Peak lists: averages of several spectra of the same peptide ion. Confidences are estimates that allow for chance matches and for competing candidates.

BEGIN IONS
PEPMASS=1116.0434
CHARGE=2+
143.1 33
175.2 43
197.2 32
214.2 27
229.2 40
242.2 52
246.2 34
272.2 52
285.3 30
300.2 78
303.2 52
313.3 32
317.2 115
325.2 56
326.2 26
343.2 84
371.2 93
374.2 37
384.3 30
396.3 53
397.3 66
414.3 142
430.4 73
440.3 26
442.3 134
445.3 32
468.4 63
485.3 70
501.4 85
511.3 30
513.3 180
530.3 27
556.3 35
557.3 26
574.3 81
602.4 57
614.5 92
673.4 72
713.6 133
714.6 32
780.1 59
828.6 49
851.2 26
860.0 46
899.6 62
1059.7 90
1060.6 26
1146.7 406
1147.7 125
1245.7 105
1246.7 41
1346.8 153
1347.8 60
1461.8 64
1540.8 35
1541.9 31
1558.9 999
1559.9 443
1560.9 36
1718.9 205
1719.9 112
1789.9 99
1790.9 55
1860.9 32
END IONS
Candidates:
1) AAVEAAC[Carbamidomethyl]PDTVSC[Carbamidomethyl]ADVLAIAAR 0.99
Modifications: carbamidomethylation on C7 and carbamidomethylation on C13; Chemical formula: C92H155N27O33S2; Theoretical neutral mass: 2230.0722 Da; Matched intensity: 85%; Bonds covered: 20 of 21
Labelled peaks:
143.1,b2
175.2,y1
214.2,a3
229.2,y2-NH3
242.2,b3
246.2,y2
300.2,y3-NH3
317.2,y3
343.2,a4
371.2,b4
414.3,a5
430.4,y4
442.3,b5
485.3,a6
501.4,y5
513.3,b6
574.3,y11++
614.5,y6
673.4,b7
713.6,y7
714.6,y7 isotope
780.1,y15++
828.6,y8
860.0,y16++
899.6,y9
1059.7,y10
1060.6,y10 isotope
1146.7,y11
1147.7,y11 isotope
1245.7,y12
1246.7,y12 isotope
1346.8,y13
1347.8,y13 isotope
1461.8,y14
1540.8,y15-H2O
1558.9,y15
1559.9,y15 isotope
1718.9,y16
1719.9,y16 isotope
1789.9,y17
1790.9,y17 isotope
1860.9,y18

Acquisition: Sample origin: Zea mays. Fragmentation method: HCD. Expect fragment mass errors of up to 0.5 m/z.